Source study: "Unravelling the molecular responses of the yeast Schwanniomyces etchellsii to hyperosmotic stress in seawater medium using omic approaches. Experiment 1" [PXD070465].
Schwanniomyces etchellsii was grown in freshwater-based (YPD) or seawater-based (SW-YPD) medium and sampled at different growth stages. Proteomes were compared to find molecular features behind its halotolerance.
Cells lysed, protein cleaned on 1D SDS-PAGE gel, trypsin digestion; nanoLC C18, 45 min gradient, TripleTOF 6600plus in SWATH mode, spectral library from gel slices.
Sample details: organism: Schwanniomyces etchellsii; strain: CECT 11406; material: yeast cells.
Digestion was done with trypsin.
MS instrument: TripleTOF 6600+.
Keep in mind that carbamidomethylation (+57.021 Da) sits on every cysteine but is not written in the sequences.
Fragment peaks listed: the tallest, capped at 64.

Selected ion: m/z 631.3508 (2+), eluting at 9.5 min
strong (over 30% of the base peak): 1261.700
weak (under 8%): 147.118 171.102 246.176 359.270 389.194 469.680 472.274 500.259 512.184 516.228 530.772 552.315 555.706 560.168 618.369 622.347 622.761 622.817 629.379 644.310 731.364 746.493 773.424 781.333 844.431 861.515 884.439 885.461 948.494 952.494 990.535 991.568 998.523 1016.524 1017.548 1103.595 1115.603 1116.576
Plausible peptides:
1) ASLEDKSTAIVK | confident
Chemical formula: C54H96N14O20
Error: -4.3 ppm
Explained intensity: 71%
Observed mass: 1260.687 Da
Order taken from the database: A1-S2, K6-S7, T8-A9
Fragment assignments: 359.270 (y3), 861.515 (y8), 990.535 (y9), 552.315 (y10^2), 516.228 (b5), 731.364 (b7), 1016.524 (b10), 1115.603 (b11), 998.523 (b10-H2O), 500.259 (b10-NH3^2), 622.347 (prec-H2O^2), 1261.700 (prec)